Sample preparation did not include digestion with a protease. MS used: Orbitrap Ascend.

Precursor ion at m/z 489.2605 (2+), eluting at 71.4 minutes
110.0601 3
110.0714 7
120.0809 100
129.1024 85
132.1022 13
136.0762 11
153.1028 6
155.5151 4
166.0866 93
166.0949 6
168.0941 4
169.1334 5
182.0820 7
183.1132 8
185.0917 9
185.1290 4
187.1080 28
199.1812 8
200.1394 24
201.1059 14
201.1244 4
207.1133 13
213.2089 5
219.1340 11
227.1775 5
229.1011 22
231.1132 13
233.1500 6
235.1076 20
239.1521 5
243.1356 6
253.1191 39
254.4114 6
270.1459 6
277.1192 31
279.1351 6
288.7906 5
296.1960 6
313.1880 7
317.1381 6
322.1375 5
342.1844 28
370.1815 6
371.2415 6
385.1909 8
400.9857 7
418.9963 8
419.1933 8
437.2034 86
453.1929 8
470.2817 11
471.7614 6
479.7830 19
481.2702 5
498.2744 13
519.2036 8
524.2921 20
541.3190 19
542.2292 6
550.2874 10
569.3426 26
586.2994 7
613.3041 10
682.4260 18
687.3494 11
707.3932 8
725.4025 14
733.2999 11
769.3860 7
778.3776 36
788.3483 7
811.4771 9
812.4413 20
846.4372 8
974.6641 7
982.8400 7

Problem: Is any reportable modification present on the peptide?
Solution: Negative.

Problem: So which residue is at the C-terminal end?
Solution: Phenylalanine, symbol F.

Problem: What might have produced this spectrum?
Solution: AKPMLPSSF, 99%

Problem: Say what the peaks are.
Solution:
y1 166.0866
y2 253.1191
y4 437.2034
y5 550.2874
y7 778.3776
b2 200.1394
b5 541.3190
b7 725.4025
b8 812.4413
y2-H2O 235.1076
y3-H2O 322.1375
y4-H2O 419.1933
b2-NH3 183.1132
b5-NH3 524.2921
b7-H2O 707.3932
int. PS 185.0917
int. PM-CO 201.1059
int. PM 229.1011
int. PML 342.1844
int. KPML 470.2817
int. PMLPSS 613.3041
immonium F 120.0809

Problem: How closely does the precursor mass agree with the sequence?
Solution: The calculated m/z equals 489.2599; accordingly, the error equals +1.3 ppm.

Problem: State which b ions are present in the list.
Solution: b2, b5, b7 and b8.

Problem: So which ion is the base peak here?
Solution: m/z 120.0809 is labelled immonium F, which refers to the immonium ion of phenylalanine.